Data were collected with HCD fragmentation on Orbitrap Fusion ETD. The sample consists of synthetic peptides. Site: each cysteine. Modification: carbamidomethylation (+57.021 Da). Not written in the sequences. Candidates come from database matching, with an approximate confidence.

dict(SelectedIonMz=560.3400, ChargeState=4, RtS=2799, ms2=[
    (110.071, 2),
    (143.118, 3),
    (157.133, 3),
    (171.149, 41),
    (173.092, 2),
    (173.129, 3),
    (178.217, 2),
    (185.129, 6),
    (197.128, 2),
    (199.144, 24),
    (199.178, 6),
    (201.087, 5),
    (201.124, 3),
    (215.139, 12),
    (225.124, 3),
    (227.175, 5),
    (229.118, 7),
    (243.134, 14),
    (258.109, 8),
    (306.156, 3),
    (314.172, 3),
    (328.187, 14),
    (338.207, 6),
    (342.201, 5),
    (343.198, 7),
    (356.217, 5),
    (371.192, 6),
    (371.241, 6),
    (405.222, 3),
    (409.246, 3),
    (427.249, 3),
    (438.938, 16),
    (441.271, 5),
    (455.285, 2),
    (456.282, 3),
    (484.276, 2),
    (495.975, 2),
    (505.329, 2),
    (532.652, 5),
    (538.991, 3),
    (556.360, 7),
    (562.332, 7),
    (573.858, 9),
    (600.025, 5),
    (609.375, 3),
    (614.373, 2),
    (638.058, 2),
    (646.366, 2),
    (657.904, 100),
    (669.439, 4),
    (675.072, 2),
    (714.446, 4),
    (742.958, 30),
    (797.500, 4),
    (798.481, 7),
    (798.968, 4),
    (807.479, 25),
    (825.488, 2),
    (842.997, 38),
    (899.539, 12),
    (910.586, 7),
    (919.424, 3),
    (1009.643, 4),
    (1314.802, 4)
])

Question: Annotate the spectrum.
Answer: [(371.241, "y3+ +PVR"), (556.360, "y5+ +GK"), (669.439, "y6+ +L"), (797.500, "y7+ +Q"), (910.586, "y8+ +I"), (1009.643, "y9+ +V"), (505.329, "y9++"), (573.858, "y10++ +H"), (609.375, "y11++ +A"), (1314.802, "y12+ +P"), (657.904, "y12++"), (438.938, "y12+++"), (714.446, "y13++ +I"), (742.958, "y14++ +G"), (807.479, "y15++ +E"), (842.997, "y16++ +A"), (562.332, "y16+++"), (899.539, "y17++ +L"), (600.025, "y17+++"), (199.144, "b2+ +VV"), (328.187, "b3+ +E"), (441.271, "b4+ +L"), (798.968, "y15-NH3++"), (171.149, "a2+"), (157.133, "int LA-CO"), (173.092, "int AE-CO"), (185.129, "int LA"), (197.128, "int PV"), (199.178, "int LL-CO"), (201.087, "int AE"), (201.124, "int VE-CO"), (215.139, "int EL-CO"), (225.124, "int EL-H2O"), (227.175, "int LL"), (229.118, "int VE"), (243.134, "int EL"), (258.109, "int AEG"), (306.156, "int PAH"), (314.172, "int LAE"), (338.207, "int ELL-H2O"), (342.201, "int VEL"), (356.217, "int ELL"), (371.192, "int LAEG"), (405.222, "int PAHV"), (427.249, "int ELLA"), (455.285, "int VELL"), (646.366, "int PAHVIQ"), (110.071, "Imm-H")]

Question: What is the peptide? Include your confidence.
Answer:
- VVELLAEGIPAHVIQLGKPVR - 99%

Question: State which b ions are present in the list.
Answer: b2, b3 and b4.

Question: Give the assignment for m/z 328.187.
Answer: At m/z 328.187 the ion is b3+, which denotes the first 3 residues (VVE), charge 1+.

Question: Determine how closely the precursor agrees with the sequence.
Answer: The deviation from the calculated m/z of 560.3388 is +2.2 ppm.

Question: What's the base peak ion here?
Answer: m/z 657.904 is assigned as y12++, that is, the last 12 residues (PAHVIQLGKPVR), charge 2+.